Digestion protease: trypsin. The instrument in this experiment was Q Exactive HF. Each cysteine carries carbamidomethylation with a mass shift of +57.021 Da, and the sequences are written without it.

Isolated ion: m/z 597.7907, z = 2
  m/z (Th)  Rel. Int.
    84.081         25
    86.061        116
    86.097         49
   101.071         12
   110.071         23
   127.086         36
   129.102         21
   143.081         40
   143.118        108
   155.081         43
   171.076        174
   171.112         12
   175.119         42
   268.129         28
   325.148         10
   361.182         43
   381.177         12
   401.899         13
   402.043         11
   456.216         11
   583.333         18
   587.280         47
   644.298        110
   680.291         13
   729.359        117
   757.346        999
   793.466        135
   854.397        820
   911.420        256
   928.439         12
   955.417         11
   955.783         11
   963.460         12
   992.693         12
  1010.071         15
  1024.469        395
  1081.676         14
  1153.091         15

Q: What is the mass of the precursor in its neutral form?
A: (m/z − 1.00728) × 2 = 1193.567 Da.

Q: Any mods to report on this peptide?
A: Yes, the peptide is modified: oxidation on P3 and oxidation on P6.

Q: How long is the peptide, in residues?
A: It has 12 residues.

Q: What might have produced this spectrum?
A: GLP[+15.9949]GPP[+15.9949]GPEGER, fairly high

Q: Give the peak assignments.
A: 86.10 imm. L/I, 127.09 internal GP-CO, 143.08 internal P[+15.9949]G-CO, 143.12 a2, 155.08 internal GP, 171.08 internal P[+15.9949]G, 171.11 b2, 175.12 y1, 268.13 internal P[+15.9949]GP, 325.15 internal GPP[+15.9949]G, 361.18 y3, 381.18 internal P[+15.9949]GPP[+15.9949], 456.22 y9^2, 587.28 y5, 644.30 y6, 757.35 y7, 854.40 y8, 911.42 y9, 1024.47 y10

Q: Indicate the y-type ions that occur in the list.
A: y1, y3, y5, y6, y7, y8, y9 and y10.

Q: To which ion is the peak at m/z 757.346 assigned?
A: The peak at m/z 757.346 comes from y7, that is, the last 7 residues (PGPEGER), charge 1+.

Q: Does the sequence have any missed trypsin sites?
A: Missed sites: 0.